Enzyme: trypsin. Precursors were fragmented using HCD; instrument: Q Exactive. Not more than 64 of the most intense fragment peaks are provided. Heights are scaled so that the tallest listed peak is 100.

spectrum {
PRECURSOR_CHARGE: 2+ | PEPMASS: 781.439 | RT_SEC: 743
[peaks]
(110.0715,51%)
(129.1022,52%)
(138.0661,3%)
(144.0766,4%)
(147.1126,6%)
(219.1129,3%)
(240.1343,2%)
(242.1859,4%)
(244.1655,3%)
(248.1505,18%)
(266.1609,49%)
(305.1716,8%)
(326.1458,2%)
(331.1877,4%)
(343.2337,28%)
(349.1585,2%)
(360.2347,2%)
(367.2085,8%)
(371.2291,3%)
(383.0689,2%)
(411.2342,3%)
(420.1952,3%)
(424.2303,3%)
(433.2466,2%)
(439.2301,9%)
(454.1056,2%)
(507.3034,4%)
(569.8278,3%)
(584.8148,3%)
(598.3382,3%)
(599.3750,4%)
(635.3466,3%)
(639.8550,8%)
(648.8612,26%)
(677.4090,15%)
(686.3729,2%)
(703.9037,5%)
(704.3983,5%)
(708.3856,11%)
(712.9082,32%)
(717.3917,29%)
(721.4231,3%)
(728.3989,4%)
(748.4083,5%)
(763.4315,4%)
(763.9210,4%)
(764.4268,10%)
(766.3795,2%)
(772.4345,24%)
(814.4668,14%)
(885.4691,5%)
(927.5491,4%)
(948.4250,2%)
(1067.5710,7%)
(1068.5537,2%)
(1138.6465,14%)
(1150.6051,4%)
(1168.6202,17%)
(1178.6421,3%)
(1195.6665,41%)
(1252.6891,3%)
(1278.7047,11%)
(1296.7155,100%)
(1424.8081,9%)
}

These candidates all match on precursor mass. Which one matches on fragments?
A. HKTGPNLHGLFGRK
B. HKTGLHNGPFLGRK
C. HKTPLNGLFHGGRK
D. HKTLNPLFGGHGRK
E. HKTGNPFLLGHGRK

Best fit: A

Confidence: 99%
Assigned peaks: y1 at 147.1126, y3 at 360.2347, y4 at 507.3034, y6 at 677.4090, y7 at 814.4668, y8 at 927.5491, y10 at 1138.6465, y10(2+) at 569.8278, y11 at 1195.6665, y11(2+) at 598.3382, y12 at 1296.7155, y12(2+) at 648.8612, y13 at 1424.8081, y13(2+) at 712.9082, b2 at 266.1609, b3 at 367.2085, b4 at 424.2303, b7 at 748.4083, b8 at 885.4691, b13(2+) at 708.3856, y1-H2O at 129.1022, y11-NH3 at 1178.6421, y12-H2O at 1278.7047, y12-H2O(2+) at 639.8550, y13-H2O(2+) at 703.9037, y13-NH3(2+) at 704.3983, b2-H2O at 248.1505, p-H2O(2+) at 772.4345, H immonium at 110.0715